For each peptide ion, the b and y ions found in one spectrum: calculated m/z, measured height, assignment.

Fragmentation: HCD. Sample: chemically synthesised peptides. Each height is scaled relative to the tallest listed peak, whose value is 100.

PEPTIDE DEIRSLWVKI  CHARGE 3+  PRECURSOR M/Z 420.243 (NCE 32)
132.102,12 y1
180.136,1 y3++
245.077,35 b2
257.635,5 b4++
260.197,100 y2
273.176,6 y4++
301.151,4 b5++
359.265,38 y3
450.732,2 b7++
451.285,33 y7++
507.827,41 y8++
514.262,13 b4
545.345,35 y4
572.348,6 y9++
601.294,28 b5
658.429,3 y5
714.378,21 b6
745.461,3 y6
900.457,7 b7

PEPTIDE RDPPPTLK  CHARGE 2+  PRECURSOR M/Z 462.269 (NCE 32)
147.113,72 y1
233.624,12 b4++
260.197,28 y2
272.135,100 b2
369.188,27 b3
555.350,11 y5
652.403,50 y6
664.341,72 b6

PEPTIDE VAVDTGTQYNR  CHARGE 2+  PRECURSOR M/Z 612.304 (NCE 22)
171.113,70 b2
175.119,6 y1
270.181,34 b3
289.162,11 y2
385.208,27 b4
420.204,9 y7++
452.225,19 y3
477.717,5 y8++
486.256,19 b5
527.252,73 y9++
543.277,7 b6
562.770,13 y10++
580.284,15 y4
644.325,3 b7
681.331,18 y5
738.353,60 y6
772.384,6 b8
839.401,49 y7
935.447,3 b9
954.428,100 y8
1049.490,3 b10
1053.496,52 y9
1124.533,11 y10

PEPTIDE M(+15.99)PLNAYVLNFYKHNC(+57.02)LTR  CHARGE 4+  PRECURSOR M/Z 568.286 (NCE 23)
175.119,4 y1
245.095,3 b2
332.166,7 y5++
358.180,3 b3
389.251,2 y3
451.556,14 y10+++
464.743,6 y7++
489.250,30 y11+++
522.273,33 y12+++
543.260,27 b5
546.274,33 y8++
549.281,3 y4
576.628,12 y13+++
600.307,7 y14+++
619.809,31 y9++
638.321,23 y15+++
676.016,14 y16+++
676.830,100 y10++
706.323,43 b6
708.367,35 y17+++
733.372,65 y11++
782.906,21 y12++
800.383,3 y6
805.391,47 b7
864.438,4 y13++
918.475,6 b8
1032.518,2 b9

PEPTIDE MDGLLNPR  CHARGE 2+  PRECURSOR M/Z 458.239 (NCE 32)
175.119,7 y1
247.075,26 b2
250.153,1 y4++
272.172,21 y2
304.096,30 b3
386.215,22 y3
417.180,3 b4
499.299,72 y4
612.383,10 y5
669.404,100 y6
784.431,90 y7

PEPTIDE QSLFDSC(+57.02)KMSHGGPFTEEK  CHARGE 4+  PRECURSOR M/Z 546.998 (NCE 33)
147.113,100 y1
276.155,35 y2
375.687,16 y6++
501.238,16 y9++
506.246,18 y4
532.238,48 y14+++
570.580,43 y15+++
610.274,11 y11++
619.603,91 y16+++
653.314,36 y5
674.322,14 y12++
750.367,32 y6
754.337,18 y13++
797.853,44 y14++
807.388,37 y7
855.367,43 y15++
864.410,68 y8

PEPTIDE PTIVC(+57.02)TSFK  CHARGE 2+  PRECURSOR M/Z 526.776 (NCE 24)
147.113,10 y1
199.108,88 b2
294.181,38 y2
312.192,26 b3
371.184,3 y6++
381.213,5 y3
411.260,13 b4
427.726,4 y7++
478.250,4 y8++
482.261,9 y4
571.291,2 b5
642.292,38 y5
672.339,3 b6
741.360,75 y6
759.371,2 b7
854.444,100 y7
906.439,2 b8
955.492,58 y8

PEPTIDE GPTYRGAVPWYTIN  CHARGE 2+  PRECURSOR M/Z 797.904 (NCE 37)
133.061,33 y1
155.081,6 b2
246.145,23 y2
347.193,2 y3
450.240,23 b9++
543.280,7 b10++
575.294,14 b5
624.812,5 b11++
632.315,4 b6
703.352,27 b7
802.421,100 b8
899.473,4 b9
1085.553,37 b10
1248.616,10 b11
1349.664,8 b12

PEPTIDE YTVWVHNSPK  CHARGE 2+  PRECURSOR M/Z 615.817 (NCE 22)
147.113,1 y1
244.166,13 y2
265.118,31 b2
331.198,10 y3
341.188,1 y6++
364.187,10 b3
434.227,18 y7++
445.241,19 y4
483.761,100 y8++
534.285,40 y9++
550.266,13 b4
582.299,49 y5
649.334,8 b5
681.368,45 y6
786.393,11 b6
867.447,99 y7
900.436,5 b7
966.516,46 y8
987.468,11 b8
1067.563,5 y9

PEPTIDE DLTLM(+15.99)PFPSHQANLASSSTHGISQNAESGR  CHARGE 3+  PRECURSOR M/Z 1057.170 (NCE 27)
175.119,2 y1
229.118,4 b2
232.140,2 y2
319.172,5 y3
330.166,14 b3
443.250,12 b4
448.215,2 y4
578.279,9 y11++
578.279,9 b10++
590.285,12 b5
628.803,3 y12++
633.295,2 y6
672.319,2 y13++
715.835,2 y14++
759.351,4 y15++
761.354,2 y7
794.869,4 y16++
834.407,4 b7
848.386,12 y8
908.433,2 y18++
943.951,3 y19++
961.470,4 y9
1007.980,6 y20++
1007.981,6 b19++
1018.491,21 y10
1018.491,21 b9
1076.510,6 y21++
1076.510,6 b20++
1105.021,3 b21++
1120.026,5 y22++
1155.550,9 y11
1155.550,9 b10
1161.563,23 b22++
1168.552,47 y23++
1242.087,7 y24++
1256.598,3 y12
1269.108,2 b24++
1290.613,100 y25++
1364.131,16 y26++
1420.673,2 y27++
1430.662,2 y14
1517.694,6 y15
1588.731,4 y16

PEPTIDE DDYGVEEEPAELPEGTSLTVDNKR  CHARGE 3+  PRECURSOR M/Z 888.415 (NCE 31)
175.119,16 y1
231.061,2 b2
303.214,4 y2
366.704,3 y6++
394.124,4 b3
417.257,19 y3
451.146,17 b4
466.762,4 y8++
517.285,3 y9++
532.284,13 y4
545.796,7 y10++
550.214,11 b5
610.318,3 y11++
631.352,13 y5
658.844,77 y12++
732.400,26 y6
845.484,13 y7
932.516,22 y8
1033.564,7 y9
1090.585,24 y10
1219.628,7 y11
1316.680,100 y12
1347.559,4 b12

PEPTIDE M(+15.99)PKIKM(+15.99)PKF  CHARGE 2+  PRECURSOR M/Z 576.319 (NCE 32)
166.086,100 y1
373.190,35 b3
391.234,58 y3
454.275,49 y7++
486.274,49 b4
493.780,48 b8++
502.802,64 y8++
779.448,41 y6